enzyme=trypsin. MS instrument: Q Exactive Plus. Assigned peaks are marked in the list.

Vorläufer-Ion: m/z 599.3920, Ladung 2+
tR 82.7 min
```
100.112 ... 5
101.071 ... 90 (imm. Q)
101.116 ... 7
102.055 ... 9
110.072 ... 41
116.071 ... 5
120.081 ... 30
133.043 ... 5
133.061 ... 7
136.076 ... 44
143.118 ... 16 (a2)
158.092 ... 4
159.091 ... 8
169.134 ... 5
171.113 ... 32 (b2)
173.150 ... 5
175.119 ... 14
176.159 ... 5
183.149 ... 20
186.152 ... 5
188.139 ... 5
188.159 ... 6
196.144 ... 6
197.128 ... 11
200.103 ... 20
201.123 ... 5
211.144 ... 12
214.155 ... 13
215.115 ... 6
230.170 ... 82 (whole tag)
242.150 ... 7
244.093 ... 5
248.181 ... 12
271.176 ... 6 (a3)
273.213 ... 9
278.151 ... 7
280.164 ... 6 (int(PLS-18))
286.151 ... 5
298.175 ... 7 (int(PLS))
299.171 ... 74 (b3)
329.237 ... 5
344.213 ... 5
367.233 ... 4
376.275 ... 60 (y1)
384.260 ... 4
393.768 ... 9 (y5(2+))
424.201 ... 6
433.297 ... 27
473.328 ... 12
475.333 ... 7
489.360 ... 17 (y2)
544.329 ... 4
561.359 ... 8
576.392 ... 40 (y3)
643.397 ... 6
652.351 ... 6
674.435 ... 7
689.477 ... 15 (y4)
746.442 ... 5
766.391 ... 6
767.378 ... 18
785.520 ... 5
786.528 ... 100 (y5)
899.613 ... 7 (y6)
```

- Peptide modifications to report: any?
  Yes. Reportable: a TMT 6/10/11-plex tag on K9.

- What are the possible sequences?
  - VAQLPLSLK[TMT6plex] (very strong)

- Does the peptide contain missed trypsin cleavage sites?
  None.